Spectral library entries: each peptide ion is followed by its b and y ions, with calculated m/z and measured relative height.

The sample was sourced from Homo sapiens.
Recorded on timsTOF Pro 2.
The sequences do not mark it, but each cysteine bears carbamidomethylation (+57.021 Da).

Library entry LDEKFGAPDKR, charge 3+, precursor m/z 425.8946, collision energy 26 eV
229.118 15 b2
258.150 36 y4(2+)
303.214 100 y2
395.714 31 y7(2+)
418.241 28 y3
459.761 22 y8(2+)
486.256 18 b4
515.294 80 y4
524.283 29 y9(2+)
581.796 12 y10(2+)
586.331 39 y5
633.324 23 b5
643.352 54 y6
690.346 12 b6
761.383 10 b7
790.421 78 y7
918.516 19 y8

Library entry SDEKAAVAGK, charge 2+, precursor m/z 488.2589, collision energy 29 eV
374.240 65 y4
445.277 59 y5
460.204 10 b4
516.314 100 y6
531.241 55 b5
602.278 34 b6
644.409 49 y7
701.346 26 b7
772.384 32 b8
773.452 45 y8
829.405 37 b9

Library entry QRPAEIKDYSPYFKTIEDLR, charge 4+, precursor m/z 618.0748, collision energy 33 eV
532.273 30 y4
582.299 49 b5
641.346 44 y10(2+)
645.357 65 y5
684.862 100 y11(2+)
695.383 40 b6
746.404 37 y6
874.499 24 y7
938.505 45 b8
1021.568 43 y8

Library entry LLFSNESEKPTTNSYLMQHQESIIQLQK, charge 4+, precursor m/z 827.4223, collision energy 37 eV
227.175 33 b2
374.244 52 b3
388.255 61 y3
461.276 10 b4
516.314 32 y4
543.811 34 y9(2+)
575.319 47 b5
612.341 32 y10(2+)
629.398 21 y5
676.370 74 y11(2+)
704.361 30 b6
742.482 13 y6
798.432 29 y13(2+)
829.514 30 y7
879.964 44 y14(2+)
920.436 26 b8
923.480 41 y15(2+)
958.557 42 y8
978.475 100 b17(2+)
980.501 34 y16(2+)
1031.025 17 y17(2+)
1081.549 11 y18(2+)
1086.615 16 y9
1130.076 40 y19(2+)
1223.674 31 y10
1283.100 43 b22(2+)
1302.160 25 y22(2+)
1339.642 23 b23(2+)
1351.733 28 y11

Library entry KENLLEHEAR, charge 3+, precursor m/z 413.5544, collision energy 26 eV
258.145 28 b2
375.199 76 y3
485.272 79 b4
512.258 100 y4
598.356 45 b5
641.300 67 y5
727.398 10 b6
754.384 78 y6
867.468 47 y7
981.511 12 y8
993.500 24 b8

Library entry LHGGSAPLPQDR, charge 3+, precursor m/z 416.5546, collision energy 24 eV
251.150 10 b2
258.132 8 y4(2+)
290.146 7 y2
308.172 6 b3
310.661 10 b7(2+)
365.193 8 b4
418.204 17 y3
452.225 10 b5
499.257 6 y10(2+)
515.257 100 y4
523.262 91 b6
537.272 2 b11(2+)
620.315 6 b7
628.341 16 y5
725.394 8 y6
733.399 8 b8
796.431 2 y7
883.463 3 y8

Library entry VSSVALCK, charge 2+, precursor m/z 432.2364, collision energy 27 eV
307.143 66 y2
420.228 65 y3
444.245 59 b5
491.265 78 y4
590.333 100 y5
677.365 25 y6
764.397 27 y7

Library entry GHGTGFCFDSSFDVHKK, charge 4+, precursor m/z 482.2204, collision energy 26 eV
195.088 90 b2
387.219 66 y6(2+)
410.178 79 b5
430.735 85 y7(2+)
511.335 96 y4
531.764 99 y9(2+)
557.247 17 b6
605.299 100 y10(2+)
626.362 72 y5
717.277 89 b7
773.430 58 y6
860.462 68 y7
947.495 69 y8
1062.521 94 y9

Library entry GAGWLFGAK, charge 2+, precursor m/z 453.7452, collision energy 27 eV
275.171 37 y3
372.167 28 b4
422.240 62 y4
485.251 20 b5
535.324 80 y5
632.319 27 b6
721.403 35 y6
778.425 100 y7
849.462 17 y8